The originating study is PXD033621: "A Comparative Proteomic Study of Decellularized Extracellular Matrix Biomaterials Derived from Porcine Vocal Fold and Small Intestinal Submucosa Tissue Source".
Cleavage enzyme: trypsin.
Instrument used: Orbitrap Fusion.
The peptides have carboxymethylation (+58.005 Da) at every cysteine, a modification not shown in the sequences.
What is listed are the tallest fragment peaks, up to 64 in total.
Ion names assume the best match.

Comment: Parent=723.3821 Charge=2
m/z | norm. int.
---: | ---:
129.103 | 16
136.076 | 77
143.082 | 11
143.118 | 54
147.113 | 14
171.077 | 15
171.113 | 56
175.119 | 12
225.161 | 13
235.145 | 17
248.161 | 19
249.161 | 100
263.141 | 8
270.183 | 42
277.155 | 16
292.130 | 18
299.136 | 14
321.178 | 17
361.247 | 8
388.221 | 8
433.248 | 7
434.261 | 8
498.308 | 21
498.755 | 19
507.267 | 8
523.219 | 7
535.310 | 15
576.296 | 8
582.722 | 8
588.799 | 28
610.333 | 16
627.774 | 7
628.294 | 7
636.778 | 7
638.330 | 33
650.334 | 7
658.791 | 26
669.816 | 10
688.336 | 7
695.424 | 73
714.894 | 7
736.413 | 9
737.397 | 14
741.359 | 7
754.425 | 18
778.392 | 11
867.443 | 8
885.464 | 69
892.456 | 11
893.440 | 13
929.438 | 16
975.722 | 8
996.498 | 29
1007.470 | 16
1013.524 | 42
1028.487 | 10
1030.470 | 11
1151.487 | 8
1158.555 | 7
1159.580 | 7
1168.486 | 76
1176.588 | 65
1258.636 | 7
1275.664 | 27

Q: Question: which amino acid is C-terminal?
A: K, lysine.

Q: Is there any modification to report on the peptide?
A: None.

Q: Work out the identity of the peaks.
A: 147.113 y1, 248.161 y2, 361.247 y3, 498.308 y4, 754.425 y6, 885.464 y7, 1013.524 y8, 507.267 y8++, 1176.588 y9, 588.799 y9++, 1275.664 y10, 638.330 y10++, 171.113 b2, 270.183 b3, 433.248 b4, 650.334 b11++, 129.103 y1-H2O, 736.413 y6-H2O, 737.397 y6-NH3, 996.498 y8-NH3, 498.755 y8-NH3++, 1258.636 y10-NH3, 143.118 a2, 235.145 int(VY-CO), 263.141 int(VY), 292.130 int(YQ), 136.076 imm. Y

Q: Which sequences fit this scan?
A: AVVYQMQQHLTK
Conf.: confident